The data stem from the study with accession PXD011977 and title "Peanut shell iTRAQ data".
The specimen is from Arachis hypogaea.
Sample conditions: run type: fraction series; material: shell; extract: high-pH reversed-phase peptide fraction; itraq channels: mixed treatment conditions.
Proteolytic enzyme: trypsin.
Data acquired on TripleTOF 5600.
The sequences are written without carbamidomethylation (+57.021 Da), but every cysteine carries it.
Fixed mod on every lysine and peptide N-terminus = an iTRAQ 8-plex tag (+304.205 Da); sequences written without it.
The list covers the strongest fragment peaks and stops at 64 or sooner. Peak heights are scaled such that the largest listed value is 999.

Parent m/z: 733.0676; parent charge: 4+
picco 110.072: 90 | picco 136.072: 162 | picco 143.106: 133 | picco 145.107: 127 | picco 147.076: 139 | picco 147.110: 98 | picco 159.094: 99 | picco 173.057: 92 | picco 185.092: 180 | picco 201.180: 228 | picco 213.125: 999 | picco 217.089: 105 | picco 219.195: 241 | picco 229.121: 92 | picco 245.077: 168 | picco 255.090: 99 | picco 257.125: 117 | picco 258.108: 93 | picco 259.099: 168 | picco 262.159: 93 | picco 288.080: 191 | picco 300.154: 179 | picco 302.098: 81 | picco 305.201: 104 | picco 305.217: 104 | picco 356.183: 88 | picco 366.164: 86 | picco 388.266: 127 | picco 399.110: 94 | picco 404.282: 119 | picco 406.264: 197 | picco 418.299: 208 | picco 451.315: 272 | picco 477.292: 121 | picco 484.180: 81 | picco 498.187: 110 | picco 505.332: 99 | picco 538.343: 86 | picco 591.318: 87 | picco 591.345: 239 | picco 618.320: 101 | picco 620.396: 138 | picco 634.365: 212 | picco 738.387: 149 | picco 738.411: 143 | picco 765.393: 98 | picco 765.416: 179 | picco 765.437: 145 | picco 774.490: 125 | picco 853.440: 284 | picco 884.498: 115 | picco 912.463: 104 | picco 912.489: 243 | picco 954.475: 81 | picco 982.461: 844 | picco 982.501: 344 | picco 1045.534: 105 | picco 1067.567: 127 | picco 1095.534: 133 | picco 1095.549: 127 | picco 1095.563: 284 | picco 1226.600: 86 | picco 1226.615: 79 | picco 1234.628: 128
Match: TANFDELMAAAAAEDGENGDIDEQGA
Reliability: strong
Monoisotopic mass: 2928.2874 Da
Share of listed intensity explained: 26%
Bonds covered: 9 of 25
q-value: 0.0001
Source protein: DNA/RNA-binding protein Alba-like domain-containing protein (Ahy_A07g037378, A0A445CIK1)
Protein positions: 106-131
Species: Arachis hypogaea
Observed mass: 2928.241 Da
Order taken from the database: A9-Q24, G25-A26
Interpreted peaks:
* 982.461 = b6
* 853.440 = b5
* 1095.563 = b7
* 591.345 = b3
* 406.264 = b1
* 738.411 = b4
* 147.076 = y2
* 1067.567 = a7
* 477.292 = b2
* 257.125 = y3-18
* 258.108 = y3-17
* 1226.600 = b8
* 302.098 = internal-EDG